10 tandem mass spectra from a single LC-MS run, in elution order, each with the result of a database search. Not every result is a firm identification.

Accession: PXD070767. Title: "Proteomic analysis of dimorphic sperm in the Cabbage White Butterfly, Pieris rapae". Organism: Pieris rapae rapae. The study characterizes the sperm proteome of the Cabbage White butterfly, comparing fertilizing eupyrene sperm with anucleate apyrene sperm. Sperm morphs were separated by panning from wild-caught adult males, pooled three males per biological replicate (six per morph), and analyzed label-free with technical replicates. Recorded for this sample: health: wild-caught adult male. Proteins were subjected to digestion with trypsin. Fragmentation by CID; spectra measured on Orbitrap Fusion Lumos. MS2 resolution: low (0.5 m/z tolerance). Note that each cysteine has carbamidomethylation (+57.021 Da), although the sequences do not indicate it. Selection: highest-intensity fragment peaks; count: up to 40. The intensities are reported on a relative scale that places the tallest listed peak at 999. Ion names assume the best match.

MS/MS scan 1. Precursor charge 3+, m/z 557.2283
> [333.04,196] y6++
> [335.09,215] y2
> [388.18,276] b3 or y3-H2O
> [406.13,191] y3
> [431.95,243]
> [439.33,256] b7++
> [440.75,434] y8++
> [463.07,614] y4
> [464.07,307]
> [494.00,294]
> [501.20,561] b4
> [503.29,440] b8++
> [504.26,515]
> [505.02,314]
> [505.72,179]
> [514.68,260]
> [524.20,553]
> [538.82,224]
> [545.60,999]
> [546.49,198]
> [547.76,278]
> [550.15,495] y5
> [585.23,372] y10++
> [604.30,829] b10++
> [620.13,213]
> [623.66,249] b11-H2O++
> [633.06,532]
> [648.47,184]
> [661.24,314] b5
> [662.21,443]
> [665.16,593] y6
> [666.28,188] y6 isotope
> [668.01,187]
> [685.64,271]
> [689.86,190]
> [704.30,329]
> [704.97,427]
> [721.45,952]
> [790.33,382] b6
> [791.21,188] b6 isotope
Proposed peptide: NCLLCESQDSGACR
Posterior probability: 0.99
Elemental formula: C62H104N22O26S3
Mass error: -1.4 ppm
Measured neutral mass: 1668.663 Da

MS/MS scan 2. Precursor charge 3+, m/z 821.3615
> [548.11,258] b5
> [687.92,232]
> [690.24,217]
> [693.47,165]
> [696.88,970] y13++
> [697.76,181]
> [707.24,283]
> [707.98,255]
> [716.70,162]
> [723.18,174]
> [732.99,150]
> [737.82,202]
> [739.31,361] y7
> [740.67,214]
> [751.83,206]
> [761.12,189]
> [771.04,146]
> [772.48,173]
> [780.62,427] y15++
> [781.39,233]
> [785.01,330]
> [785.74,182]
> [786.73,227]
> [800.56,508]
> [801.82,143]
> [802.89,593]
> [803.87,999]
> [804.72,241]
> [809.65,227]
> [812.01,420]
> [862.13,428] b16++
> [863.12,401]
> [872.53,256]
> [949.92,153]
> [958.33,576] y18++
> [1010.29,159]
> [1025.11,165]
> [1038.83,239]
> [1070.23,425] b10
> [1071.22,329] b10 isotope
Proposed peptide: ACGVCPPCPAPCNPNAPPTPAEK
Posterior probability: 0.60
Runners-up: anything else - 0.40
Measured neutral mass: 2461.063 Da

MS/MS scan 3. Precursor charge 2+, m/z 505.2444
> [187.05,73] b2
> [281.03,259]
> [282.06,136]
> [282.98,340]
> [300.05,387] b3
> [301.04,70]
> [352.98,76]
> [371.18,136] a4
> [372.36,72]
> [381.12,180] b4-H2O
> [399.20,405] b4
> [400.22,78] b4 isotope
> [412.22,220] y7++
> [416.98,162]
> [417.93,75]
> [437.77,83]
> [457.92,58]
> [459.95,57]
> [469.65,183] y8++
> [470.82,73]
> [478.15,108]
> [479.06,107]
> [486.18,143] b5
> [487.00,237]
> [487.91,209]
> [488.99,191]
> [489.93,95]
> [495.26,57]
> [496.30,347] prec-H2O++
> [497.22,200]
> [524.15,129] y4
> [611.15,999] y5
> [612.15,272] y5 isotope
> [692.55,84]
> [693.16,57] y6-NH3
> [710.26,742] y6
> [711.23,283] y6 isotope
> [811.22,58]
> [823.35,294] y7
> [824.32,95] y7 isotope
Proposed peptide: ADIVSFDDK
Posterior probability: 0.99
Elemental formula: C44H68N10O17
Mass error: -2.1 ppm
Measured neutral mass: 1008.474 Da

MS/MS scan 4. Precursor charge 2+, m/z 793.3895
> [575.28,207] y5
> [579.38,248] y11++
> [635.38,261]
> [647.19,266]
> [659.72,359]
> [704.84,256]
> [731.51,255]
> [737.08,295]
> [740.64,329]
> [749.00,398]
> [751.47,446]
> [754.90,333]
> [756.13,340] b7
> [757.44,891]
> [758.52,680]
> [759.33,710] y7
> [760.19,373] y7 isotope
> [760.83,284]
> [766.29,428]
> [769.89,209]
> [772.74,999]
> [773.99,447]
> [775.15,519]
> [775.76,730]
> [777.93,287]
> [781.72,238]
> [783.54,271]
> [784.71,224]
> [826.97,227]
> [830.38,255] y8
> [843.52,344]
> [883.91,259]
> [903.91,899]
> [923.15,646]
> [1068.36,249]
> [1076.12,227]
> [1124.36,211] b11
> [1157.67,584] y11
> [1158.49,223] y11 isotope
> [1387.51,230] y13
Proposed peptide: VVDDPDDALALDTAR
Posterior probability: 0.90
Elemental formula: C66H108N18O27
Mass error: +0.8 ppm
Measured neutral mass: 1584.764 Da

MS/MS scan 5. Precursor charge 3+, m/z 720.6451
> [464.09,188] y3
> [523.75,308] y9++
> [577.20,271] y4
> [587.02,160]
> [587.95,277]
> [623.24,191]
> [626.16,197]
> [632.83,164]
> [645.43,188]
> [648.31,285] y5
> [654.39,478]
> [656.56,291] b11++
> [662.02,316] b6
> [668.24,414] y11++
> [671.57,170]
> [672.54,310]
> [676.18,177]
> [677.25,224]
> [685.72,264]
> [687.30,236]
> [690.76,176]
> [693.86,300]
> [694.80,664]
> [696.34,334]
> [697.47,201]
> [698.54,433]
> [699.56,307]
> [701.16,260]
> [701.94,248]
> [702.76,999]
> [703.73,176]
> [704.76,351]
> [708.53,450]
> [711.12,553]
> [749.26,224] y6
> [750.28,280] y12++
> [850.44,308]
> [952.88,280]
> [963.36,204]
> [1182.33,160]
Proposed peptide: AM[+15.9949]PSCVYCEPTVTALCER
Posterior probability: 0.90
Elemental formula: C88H142N24O31S4
Mass error: -1.0 ppm
Measured neutral mass: 2158.913 Da

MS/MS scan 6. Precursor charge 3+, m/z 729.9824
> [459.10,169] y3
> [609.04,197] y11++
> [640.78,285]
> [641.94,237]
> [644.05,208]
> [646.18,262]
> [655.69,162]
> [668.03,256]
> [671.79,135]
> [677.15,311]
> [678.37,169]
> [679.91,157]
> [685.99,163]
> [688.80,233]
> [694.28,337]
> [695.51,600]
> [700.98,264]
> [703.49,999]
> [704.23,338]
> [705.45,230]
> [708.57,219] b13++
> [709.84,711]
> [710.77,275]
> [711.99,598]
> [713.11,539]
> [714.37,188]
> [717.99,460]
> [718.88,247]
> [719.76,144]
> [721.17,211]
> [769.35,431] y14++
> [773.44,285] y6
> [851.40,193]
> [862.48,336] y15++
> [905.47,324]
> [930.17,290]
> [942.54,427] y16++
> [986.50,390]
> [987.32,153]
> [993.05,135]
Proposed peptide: CGSCWSFSTTGALEGQHFR
Posterior probability: 0.90
Elemental formula: C93H134N28O30S2
Mass error: -0.4 ppm
Measured neutral mass: 2186.925 Da

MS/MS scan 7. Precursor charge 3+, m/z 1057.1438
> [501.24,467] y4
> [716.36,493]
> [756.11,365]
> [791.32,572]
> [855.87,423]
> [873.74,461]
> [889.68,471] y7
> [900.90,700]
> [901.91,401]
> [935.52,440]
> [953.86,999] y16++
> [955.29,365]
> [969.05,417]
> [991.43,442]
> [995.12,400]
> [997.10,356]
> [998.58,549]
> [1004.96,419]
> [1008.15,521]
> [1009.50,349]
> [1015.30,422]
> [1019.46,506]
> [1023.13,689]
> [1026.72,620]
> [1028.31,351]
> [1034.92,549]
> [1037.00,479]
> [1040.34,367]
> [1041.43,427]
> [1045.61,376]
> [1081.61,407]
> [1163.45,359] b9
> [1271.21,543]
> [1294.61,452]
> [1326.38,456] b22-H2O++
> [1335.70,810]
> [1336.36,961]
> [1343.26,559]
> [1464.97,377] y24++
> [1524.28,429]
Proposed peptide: IQELCTCEETPYNTGDQIQFQLPNDR
Posterior probability: 0.90
Elemental formula: C133H205N37O49S2
Mass error: -1.0 ppm
Measured neutral mass: 3168.410 Da

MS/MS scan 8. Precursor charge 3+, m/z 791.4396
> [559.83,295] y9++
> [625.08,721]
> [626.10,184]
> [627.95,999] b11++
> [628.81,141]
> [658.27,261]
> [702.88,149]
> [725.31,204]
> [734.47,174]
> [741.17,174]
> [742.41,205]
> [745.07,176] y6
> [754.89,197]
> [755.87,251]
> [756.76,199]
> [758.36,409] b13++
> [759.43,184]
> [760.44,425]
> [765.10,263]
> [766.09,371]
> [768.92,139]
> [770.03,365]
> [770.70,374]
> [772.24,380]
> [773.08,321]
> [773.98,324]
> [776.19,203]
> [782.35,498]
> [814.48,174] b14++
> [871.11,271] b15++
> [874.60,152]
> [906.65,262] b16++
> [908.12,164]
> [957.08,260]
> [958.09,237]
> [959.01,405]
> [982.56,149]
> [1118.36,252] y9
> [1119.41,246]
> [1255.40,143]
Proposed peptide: KKVDVLSEELLPYIIAEQER
Posterior probability: 0.90
Elemental formula: C107H178N26O34
Mass error: -1.2 ppm
Measured neutral mass: 2371.297 Da

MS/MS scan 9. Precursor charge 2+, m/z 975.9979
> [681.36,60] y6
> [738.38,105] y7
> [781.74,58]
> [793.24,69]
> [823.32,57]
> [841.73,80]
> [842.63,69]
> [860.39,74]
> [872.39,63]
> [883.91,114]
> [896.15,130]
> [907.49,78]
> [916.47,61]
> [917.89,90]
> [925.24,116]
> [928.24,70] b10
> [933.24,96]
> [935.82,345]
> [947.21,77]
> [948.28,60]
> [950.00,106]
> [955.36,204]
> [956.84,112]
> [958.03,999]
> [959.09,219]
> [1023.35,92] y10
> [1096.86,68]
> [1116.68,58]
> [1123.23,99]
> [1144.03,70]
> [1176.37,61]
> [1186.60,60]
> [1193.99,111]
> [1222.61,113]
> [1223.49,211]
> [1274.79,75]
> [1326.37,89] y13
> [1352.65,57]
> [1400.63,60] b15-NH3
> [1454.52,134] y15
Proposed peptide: NIVAVGAGFVDGLGFGDNTK
Posterior probability: 0.90
Elemental formula: C87H135N23O28
Mass error: -1.8 ppm
Measured neutral mass: 1949.981 Da

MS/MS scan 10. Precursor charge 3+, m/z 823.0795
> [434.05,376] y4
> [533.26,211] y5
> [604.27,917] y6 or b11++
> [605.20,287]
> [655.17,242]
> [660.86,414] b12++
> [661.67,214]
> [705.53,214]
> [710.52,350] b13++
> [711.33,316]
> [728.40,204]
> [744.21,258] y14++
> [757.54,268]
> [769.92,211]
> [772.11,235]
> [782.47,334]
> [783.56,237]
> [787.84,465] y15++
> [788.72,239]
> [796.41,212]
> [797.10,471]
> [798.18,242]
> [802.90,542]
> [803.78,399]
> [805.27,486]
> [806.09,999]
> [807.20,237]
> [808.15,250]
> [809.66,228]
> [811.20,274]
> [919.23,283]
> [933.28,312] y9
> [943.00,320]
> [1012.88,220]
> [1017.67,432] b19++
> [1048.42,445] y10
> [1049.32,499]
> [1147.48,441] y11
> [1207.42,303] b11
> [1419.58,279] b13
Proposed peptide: AELACVYSSLILVDDDVAVTGEK
Posterior probability: 0.90
Elemental formula: C107H175N25O39S
Mass error: -1.3 ppm
Measured neutral mass: 2466.217 Da